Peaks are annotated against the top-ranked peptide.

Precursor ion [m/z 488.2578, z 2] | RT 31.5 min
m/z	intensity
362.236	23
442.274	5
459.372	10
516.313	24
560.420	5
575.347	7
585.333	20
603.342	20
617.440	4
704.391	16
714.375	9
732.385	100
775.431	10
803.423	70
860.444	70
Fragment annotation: 362.236 (b1) | 516.313 (b3) | 603.342 (b4) | 732.385 (b5) | 803.423 (b6) | 860.444 (b7) | 585.333 (b4-H2O) | 714.375 (b5-H2O) | 575.347 (a4) | 704.391 (a5) | 775.431 (a6)
Candidate sequences: {"[TMTpro]-GPGSEAGP": 0.99}
Modified residues: a TMTpro tag on the N-terminus
Precursor mass error: +1.7 ppm
Matched intensity: 94%
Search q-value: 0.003
Protein match: Catechol O-methyltransferase (COMT, P21964)
Species: Homo sapiens
Neutral mass: 974.501 Da
Stretches of unproven order: P2-G3

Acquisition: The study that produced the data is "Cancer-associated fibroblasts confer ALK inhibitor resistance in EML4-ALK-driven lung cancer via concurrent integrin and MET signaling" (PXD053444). Sample from Homo sapiens. Enzyme: trypsin. The experiment used Q Exactive as its mass spectrometer.